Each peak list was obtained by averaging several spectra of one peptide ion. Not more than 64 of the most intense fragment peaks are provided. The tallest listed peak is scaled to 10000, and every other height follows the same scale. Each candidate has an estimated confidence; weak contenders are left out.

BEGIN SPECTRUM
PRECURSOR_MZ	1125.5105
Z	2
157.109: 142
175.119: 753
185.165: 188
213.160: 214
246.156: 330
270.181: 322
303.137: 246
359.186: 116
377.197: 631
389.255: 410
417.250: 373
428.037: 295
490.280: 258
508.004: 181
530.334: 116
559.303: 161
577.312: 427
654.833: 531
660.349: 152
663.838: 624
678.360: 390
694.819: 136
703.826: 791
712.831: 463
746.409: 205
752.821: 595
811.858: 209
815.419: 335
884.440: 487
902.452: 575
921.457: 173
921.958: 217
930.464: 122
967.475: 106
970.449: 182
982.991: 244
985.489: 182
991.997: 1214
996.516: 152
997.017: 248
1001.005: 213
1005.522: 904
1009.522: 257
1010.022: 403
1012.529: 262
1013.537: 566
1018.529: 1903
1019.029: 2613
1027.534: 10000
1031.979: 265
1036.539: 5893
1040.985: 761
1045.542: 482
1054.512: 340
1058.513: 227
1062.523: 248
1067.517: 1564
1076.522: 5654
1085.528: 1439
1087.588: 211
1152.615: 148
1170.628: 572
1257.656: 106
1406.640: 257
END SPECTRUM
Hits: {"VLGFITDAGGRT[+79.9663]S[+79.9663]HTSIMAR": 0.65, "VLGFITDAGGRT[+79.9663]SHT[+79.9663]SIMAR": 0.10, "VLGFIT[+79.9663]DAGGRT[+79.9663]SHTSIMAR": 0.10, "VLGFIT[+79.9663]DAGGRTS[+79.9663]HTSIMAR": 0.05}
From protein: Phosphoenolpyruvate-protein phosphotransferase (ptsI, P08839)
Protein positions: 176-195
Identified fragments, assuming the first: {"y1-18": 157.109, "y1": 175.119, "a2": 185.165, "b2": 213.160, "y2": 246.156, "b3": 270.181, "y3-18": 359.186, "y3": 377.197, "a4": 389.255, "b4": 417.250, "y4": 490.280, "b5": 530.334, "y5-18": 559.303, "y5": 577.312, "y6-18": 660.349, "y6": 678.360, "y13-98^2+": 703.826, "b7": 746.409, "y15-98^2+": 811.858, "y7": 815.419, "y8-98": 884.440, "y18-98^2+": 970.449, "p-98^2+": 1076.522, "b11": 1087.588, "b12-98": 1170.628, "y13-98": 1406.640}

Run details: The sample comes from Escherichia coli. Fragmentation | HCD.